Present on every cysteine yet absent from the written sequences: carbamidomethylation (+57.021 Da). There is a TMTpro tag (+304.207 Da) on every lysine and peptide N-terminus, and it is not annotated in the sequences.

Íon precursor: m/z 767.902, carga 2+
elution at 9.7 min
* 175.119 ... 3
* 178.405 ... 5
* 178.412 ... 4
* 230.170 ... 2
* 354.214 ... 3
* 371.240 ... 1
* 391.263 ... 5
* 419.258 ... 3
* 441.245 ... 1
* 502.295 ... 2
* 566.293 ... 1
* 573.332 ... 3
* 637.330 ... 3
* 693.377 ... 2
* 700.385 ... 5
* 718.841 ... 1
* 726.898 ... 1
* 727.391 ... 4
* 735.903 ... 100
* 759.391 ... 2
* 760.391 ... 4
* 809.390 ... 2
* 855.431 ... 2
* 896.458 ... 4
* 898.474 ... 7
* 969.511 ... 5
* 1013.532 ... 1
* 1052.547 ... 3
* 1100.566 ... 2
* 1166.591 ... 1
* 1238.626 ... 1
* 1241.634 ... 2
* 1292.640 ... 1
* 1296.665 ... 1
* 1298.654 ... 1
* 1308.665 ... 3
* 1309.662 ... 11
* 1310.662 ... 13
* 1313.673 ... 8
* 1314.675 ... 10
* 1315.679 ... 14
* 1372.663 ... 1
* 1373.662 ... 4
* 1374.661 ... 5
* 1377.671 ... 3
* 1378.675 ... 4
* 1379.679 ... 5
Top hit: NM[+15.9949]APSQQSPVR - probable
PTMs: oxidation on M2
Matched intensity: 53%
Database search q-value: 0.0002
Source protein: Abl interactor 2 (ABI2, Q9NYB9)
Location: 220-230
Measured neutral mass: 1533.789 Da
Marked peaks:
* 175.119 ... 3 <y1>
* 178.405 ... 5 <?>
* 178.412 ... 4 <?>
* 230.170 ... 2 <?>
* 354.214 ... 3 <y3-NH3>
* 371.240 ... 1 <y3>
* 391.263 ... 5 <a1>
* 419.258 ... 3 <b1>
* 441.245 ... 1 <y4-NH3>
* 502.295 ... 2 <b2-CH4SO>
* 566.293 ... 1 <b2>
* 573.332 ... 3 <b3-CH4SO>
* 637.330 ... 3 <b3>
* 693.377 ... 2 <?>
* 700.385 ... 5 <?>
* 718.841 ... 1 <?>
* 726.898 ... 1 <?>
* 727.391 ... 4 <?>
* 735.903 ... 100 <prec-CH4SO++>
* 759.391 ... 2 <prec-NH3++>
* 760.391 ... 4 <?>
* 809.390 ... 2 <?>
* 855.431 ... 2 <?>
* 896.458 ... 4 <?>
* 898.474 ... 7 <y8>
* 969.511 ... 5 <y9>
* 1013.532 ... 1 <b7-CH4SO>
* 1052.547 ... 3 <y10-CH4SO>
* 1100.566 ... 2 <b8-CH4SO>
* 1166.591 ... 1 <?>
* 1238.626 ... 1 <?>
* 1241.634 ... 2 <?>
* 1292.640 ... 1 <?>
* 1296.665 ... 1 <?>
* 1298.654 ... 1 <?>
* 1308.665 ... 3 <?>
* 1309.662 ... 11 <?>
* 1310.662 ... 13 <?>
* 1313.673 ... 8 <?>
* 1314.675 ... 10 <?>
* 1315.679 ... 14 <?>
* 1372.663 ... 1 <?>
* 1373.662 ... 4 <?>
* 1374.661 ... 5 <?>
* 1377.671 ... 3 <?>
* 1378.675 ... 4 <?>
* 1379.679 ... 5 <?>

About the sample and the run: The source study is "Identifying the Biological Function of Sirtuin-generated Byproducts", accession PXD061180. This sample is of Homo sapiens origin. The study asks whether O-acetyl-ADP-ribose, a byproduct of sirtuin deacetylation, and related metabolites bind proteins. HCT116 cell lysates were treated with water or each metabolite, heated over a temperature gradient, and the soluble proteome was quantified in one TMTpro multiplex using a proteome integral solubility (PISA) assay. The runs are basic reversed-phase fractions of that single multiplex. Sample details: strain: HCT116; material: cell lysate; extract: soluble fraction after 48-58 °C heat gradient; multiplexed treatments: water control, O-acetyl-ADP-ribose, ADP-ribose, nicotinamide, NAD, AMP (1 mM each). Enzymatic digestion was performed using trypsin. Acquisition: HCD on Orbitrap Fusion Lumos.